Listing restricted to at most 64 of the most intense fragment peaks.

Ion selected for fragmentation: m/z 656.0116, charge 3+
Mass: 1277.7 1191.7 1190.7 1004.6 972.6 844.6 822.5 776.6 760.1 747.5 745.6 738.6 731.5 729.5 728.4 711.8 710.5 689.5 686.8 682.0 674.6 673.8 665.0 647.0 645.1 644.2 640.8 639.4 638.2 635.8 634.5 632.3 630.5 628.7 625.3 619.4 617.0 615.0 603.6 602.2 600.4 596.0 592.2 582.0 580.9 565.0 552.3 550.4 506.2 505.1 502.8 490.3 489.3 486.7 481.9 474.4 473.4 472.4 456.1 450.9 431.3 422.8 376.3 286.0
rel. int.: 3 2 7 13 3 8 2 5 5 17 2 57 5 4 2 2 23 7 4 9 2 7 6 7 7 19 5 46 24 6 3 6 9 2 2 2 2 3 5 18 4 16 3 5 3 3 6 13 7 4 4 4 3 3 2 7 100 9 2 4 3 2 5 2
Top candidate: (tmt)-ELMQLC(cam)WSSEPK(tmt)
Confidence in the match: 99%
Also possible: none found
Modified residues: a TMT 6/10/11-plex tag on the N-terminus, carbamidomethylation on C6 and a TMT 6/10/11-plex tag on K12; Chemical formula: C81[13C]8H142N18[15N]2O25S2; Error: +1.2 ppm; Matched intensity: 56%; Bonds covered: 8 of 11; Organism: Homo sapiens; Measured neutral mass: 1965.013 Da; Order not fixed by the main ion series: E1-L2, M3-Q4, S9-E10
Peak assignments:
y1+ 376.3
y2+ 473.4
y4+ 689.5
y5+ 776.6
y6++ 481.9
b2+ 472.4
b4+ 731.5
b5+ 844.6
b6+ 1004.6
b6++ 502.8
b7+ 1190.7
b7++ 596.0
b8+ 1277.7
b8++ 639.4
b10++ 747.5
b8-H2O++ 630.5
b10-H2O++ 738.6
y2+ 13C 474.4
b7+ 13C 1191.7

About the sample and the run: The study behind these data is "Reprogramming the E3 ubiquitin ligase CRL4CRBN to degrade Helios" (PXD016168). Sample species: Homo sapiens. The sample: run type: fraction series; strain: Jurkat; material: cells; health: T-cell acute lymphoblastic leukemia cell line; time: 4 hours; tmt channels: vehicle (DMSO) x3, ALV1 1 µM, ALV2 1 µM; fraction: 19. The protease used was trypsin. Acquisition: CID on Orbitrap Fusion Lumos. Fragment tolerance: 0.5 m/z.